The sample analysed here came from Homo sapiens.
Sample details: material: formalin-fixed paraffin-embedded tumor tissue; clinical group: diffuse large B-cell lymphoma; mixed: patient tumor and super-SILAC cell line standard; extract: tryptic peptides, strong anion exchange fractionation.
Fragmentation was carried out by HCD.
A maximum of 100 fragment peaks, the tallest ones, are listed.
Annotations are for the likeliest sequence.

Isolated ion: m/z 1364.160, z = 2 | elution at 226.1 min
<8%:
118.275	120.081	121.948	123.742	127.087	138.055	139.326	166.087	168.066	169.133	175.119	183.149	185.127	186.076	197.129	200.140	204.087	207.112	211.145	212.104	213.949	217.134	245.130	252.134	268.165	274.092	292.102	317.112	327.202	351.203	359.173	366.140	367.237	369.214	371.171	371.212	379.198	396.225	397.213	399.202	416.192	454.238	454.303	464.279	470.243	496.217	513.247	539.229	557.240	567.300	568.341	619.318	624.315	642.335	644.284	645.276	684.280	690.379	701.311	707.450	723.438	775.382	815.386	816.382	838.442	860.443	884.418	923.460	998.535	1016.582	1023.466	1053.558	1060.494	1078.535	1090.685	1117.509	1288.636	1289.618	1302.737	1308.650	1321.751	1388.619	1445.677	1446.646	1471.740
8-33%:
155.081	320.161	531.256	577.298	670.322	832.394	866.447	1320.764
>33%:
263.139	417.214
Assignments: 166.087 is y1 | 263.139 is y2 | 320.161 is y3 | 417.214 is y4 | 531.256 is y5 | 775.382 is y7 | 832.394 is y8 | 1060.494 is y10 | 1117.509 is y11 | 397.213 is b4 | 670.322 is b6 | 866.447 is b8 | 923.460 is b9 | 1288.636 is b14 | 245.130 is y2-H2O | 399.202 is y4-H2O | 379.198 is b4-H2O | 369.214 is a4 | 127.087 is internal GP-CO | 155.081 is internal GP | 169.133 is internal PV-CO | 183.149 is internal PL-CO | 197.129 is internal PV | 211.145 is internal PL | 212.104 is internal NP | 252.134 is internal PGP | 268.165 is internal GPL | 351.203 is internal PVGP | 359.173 is internal PFN | 416.192 is internal GPFN | 470.243 is internal LC[+57.0215]PV | 513.247 is internal PFNPG | 567.300 is internal PLC[+57.0215]PV | 624.315 is internal PLC[+57.0215]PVG | 644.284 is internal PMGPFN | 120.081 is immonium F
Hits:
* IEGPLC[+57.0215]PVGPGPGGPGPAGPMGPFNPGPF, probability 95%
PTMs: carbamidomethylation on C6
Matched intensity: 67%
Bonds covered: 14 of 28
Stretches of unproven order: I1-P4, L5-C6, P7-V8, P10-G14, P15-A18, P20-M21, P23-F24